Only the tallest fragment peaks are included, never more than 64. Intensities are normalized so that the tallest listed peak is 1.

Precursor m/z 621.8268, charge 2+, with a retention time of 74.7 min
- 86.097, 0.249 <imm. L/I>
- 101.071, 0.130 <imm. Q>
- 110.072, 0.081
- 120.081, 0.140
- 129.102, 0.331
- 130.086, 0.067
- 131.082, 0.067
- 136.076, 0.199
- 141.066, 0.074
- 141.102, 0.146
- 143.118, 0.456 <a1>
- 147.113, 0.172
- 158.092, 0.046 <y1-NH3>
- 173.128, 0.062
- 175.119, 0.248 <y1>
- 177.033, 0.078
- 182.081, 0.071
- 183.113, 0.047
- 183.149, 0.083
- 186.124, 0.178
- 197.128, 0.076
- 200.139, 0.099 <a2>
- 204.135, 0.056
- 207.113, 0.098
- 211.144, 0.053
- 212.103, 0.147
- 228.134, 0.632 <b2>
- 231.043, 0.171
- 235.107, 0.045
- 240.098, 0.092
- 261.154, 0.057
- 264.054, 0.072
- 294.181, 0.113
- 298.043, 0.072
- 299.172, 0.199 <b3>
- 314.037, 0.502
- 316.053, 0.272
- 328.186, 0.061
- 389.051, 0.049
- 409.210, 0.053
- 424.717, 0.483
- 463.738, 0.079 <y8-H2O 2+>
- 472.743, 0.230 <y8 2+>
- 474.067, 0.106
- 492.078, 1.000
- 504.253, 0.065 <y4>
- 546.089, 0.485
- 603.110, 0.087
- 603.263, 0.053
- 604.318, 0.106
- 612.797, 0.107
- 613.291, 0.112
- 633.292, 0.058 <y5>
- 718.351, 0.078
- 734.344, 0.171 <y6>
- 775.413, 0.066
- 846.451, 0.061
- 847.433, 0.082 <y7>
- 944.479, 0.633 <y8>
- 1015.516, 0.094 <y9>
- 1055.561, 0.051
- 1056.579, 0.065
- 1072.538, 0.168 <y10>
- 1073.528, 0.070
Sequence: (+57.02)-IGAPLTESNQR
Probability correct: 85%
Explained intensity: 35%
Cleavages seen: 8 of 10
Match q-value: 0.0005

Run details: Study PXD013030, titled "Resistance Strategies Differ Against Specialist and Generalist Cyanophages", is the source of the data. Protease: trypsin. Peptides were fragmented with HCD and the spectra were recorded on Q Exactive.